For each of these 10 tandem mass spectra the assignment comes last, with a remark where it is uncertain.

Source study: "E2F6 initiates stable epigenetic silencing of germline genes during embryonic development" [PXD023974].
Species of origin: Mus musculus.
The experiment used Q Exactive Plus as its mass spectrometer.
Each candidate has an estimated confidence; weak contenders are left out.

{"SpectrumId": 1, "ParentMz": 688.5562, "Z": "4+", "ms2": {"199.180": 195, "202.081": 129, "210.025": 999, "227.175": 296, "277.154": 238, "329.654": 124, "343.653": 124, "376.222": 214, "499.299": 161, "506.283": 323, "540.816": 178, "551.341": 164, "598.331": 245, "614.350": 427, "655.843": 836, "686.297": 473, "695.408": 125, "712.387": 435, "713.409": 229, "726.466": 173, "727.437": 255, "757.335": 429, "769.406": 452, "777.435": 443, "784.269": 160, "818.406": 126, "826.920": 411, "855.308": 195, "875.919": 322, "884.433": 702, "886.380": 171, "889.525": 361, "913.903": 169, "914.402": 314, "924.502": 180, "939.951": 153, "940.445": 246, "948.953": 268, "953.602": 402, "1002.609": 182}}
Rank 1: no confident match

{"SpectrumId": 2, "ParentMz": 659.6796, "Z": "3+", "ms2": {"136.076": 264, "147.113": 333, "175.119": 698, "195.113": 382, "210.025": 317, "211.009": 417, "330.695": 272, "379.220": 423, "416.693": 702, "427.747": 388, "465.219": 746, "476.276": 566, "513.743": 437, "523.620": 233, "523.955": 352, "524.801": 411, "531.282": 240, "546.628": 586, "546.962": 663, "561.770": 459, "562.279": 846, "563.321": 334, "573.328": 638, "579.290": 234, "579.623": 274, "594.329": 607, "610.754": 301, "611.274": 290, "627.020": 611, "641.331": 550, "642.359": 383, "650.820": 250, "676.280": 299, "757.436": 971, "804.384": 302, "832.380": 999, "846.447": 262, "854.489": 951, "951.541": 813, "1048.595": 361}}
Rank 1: no reliable match

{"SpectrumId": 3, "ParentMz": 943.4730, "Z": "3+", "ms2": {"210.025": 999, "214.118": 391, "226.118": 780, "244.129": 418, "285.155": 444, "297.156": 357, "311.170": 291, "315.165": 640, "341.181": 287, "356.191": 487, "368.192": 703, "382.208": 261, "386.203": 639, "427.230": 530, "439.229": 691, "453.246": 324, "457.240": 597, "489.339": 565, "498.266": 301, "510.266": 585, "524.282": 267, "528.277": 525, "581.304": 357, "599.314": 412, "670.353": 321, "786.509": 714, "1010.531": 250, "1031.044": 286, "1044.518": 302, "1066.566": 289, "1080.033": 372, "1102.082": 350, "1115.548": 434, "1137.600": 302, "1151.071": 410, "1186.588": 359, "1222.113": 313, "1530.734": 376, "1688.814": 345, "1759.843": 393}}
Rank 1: not identified

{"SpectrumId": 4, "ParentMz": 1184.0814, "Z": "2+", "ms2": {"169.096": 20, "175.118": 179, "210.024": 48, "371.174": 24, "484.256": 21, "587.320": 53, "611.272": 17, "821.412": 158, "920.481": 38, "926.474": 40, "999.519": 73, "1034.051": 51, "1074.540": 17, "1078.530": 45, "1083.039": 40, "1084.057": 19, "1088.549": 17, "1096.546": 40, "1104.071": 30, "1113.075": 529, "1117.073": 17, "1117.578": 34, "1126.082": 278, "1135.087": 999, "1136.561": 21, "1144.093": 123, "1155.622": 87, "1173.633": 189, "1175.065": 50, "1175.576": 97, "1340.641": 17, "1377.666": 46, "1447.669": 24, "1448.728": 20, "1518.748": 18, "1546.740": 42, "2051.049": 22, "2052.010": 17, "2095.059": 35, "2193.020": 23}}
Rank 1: no reliable match

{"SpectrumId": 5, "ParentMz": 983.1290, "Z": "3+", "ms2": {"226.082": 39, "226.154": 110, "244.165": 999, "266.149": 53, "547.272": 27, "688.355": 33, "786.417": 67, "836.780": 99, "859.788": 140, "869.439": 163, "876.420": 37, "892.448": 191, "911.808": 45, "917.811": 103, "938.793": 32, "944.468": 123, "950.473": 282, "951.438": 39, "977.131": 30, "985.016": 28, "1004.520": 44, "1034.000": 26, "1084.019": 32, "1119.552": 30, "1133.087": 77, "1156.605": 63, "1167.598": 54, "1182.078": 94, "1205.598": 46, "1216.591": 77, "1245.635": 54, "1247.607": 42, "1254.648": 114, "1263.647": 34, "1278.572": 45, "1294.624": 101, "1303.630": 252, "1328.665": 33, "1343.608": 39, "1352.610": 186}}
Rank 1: unknown

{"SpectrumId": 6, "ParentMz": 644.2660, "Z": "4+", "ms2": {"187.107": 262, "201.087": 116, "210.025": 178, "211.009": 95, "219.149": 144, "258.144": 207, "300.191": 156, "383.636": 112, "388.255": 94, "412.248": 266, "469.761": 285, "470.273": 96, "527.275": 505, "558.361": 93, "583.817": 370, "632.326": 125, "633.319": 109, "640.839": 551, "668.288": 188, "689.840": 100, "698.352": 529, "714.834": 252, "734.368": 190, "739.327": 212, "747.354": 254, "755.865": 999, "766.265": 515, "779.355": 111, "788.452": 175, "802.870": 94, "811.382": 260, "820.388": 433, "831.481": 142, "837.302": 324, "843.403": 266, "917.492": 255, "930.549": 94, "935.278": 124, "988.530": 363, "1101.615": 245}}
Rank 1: KET[Phospho]ES[Phospho]EAEDDNLDDLERHLR
Conf.: 99%
PTMs: phosphorylation on T3 and phosphorylation on S5
Chemical formula: C97H158N30O48P2
Monoisotopic mass: 2573.0320 Da
Bond coverage: 9 of 19
From protein: Serine/arginine repetitive matrix protein 1 (Srrm1, Q52KI8)
Position in protein: 911-930
Fragment assignments:
internal EA	201.087
b2	258.144
b6-H3PO4²⁺	383.636
y6²⁺	412.248
y7²⁺	469.761
y8²⁺	527.275
y9²⁺	583.817
y10-NH3²⁺	632.326
y10²⁺	640.839
y11-NH3²⁺	689.840
y11²⁺	698.352
y12-NH3²⁺	747.354
y12²⁺	755.865
b6-H3PO4	766.265
y13-H2O²⁺	811.382
y13²⁺	820.388
b7-H3PO4	837.302
b7	935.278

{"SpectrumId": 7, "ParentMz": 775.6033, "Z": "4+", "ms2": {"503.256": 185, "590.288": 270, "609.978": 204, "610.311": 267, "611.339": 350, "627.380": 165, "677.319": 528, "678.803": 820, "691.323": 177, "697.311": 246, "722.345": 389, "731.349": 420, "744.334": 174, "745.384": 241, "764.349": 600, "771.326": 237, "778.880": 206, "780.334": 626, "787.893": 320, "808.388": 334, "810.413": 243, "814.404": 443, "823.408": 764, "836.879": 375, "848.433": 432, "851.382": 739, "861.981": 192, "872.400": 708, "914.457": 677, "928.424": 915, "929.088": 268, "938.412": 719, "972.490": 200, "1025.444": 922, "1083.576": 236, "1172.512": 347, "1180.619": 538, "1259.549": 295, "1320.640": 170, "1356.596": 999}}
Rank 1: unidentified

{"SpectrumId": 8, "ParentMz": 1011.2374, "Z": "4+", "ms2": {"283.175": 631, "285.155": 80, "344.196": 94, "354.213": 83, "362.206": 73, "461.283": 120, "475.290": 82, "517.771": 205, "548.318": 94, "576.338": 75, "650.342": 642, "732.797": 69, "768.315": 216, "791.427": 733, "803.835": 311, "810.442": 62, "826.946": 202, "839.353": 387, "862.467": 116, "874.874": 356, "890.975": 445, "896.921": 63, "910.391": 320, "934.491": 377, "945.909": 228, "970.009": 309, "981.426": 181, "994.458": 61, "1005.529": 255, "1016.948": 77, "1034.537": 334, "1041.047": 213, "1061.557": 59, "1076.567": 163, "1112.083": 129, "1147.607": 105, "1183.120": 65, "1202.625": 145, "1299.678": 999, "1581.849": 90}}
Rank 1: no reliable match

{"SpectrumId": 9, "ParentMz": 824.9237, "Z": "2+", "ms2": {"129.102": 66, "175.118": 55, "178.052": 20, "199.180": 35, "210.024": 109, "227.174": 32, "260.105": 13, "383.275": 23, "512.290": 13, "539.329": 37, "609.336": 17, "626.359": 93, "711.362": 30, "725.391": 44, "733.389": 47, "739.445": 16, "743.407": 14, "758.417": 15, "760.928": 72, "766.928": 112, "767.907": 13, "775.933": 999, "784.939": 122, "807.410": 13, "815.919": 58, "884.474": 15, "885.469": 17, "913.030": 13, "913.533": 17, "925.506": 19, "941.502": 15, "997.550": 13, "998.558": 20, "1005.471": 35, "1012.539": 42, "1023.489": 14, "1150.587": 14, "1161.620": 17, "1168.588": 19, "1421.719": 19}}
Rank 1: LLRSS[Phospho]ADSLPGPISR
Conf.: 55%
Lower-ranked matches: LLRS[Phospho]SADSLPGPISR, 45%
Same sequence; the site is what is uncertain.
From protein: Nuclear receptor coactivator 5 (Ncoa5, Q91W39)
Position in protein: 374-388
Fragment assignments (best match):
y1	175.118
a2	199.180
b2	227.174
b3	383.275
b5-H3PO4	539.329
y6-NH3	609.336
y6	626.359
b7-H3PO4	725.391
y7	739.445
precursor-H3PO4²⁺	775.933
precursor-H2O²⁺	815.919
b9-H3PO4	925.506
y9	941.502
b9-H2O	1005.471
y10	1012.539
b9	1023.489
y12-H3PO4	1168.588

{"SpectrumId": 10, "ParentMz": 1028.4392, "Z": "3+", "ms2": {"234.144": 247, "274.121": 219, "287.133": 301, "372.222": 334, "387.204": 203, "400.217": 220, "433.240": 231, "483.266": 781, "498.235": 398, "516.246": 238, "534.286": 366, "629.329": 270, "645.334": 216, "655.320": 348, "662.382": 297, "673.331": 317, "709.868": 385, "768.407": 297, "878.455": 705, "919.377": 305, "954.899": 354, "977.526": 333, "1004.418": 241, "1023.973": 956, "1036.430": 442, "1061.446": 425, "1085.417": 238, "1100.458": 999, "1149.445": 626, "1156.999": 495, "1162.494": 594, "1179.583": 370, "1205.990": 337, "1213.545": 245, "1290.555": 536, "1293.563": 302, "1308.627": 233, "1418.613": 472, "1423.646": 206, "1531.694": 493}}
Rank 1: ATGGLC[Carbamidomethyl]LLGAYADS[Phospho]DDDESDVSEKTAQSK
Conf.: 99%
PTMs: carbamidomethylation on C6 and phosphorylation on S14
Chemical formula: C122H196N33O56PS
Monoisotopic mass: 3082.2962 Da
Bond coverage: 14 of 28
From protein: Formin-binding protein 4 (Fnbp4, Q6ZQ03)
Position in protein: 107-135
Fragment assignments:
y2	234.144
internal LC[Carbamidomethyl]	274.121
b4	287.133
a5	372.222
y7-H2O²⁺	387.204
b5	400.217
y4	433.240
y5	534.286
a7	645.334
b7-H2O	655.320
y6	662.382
b7	673.331
b8-H2O	768.407
y8	878.455
y17-H3PO4²⁺	919.377
y18-H3PO4²⁺	954.899
y9	977.526
y19-H3PO4²⁺	1036.430
y19²⁺	1085.417
y21-H3PO4²⁺	1100.458
y21²⁺	1149.445
y22-H3PO4²⁺	1156.999
y11	1179.583
y22²⁺	1205.990
y23-H3PO4²⁺	1213.545
y24-H3PO4²⁺	1293.563
y12	1308.627
y13	1423.646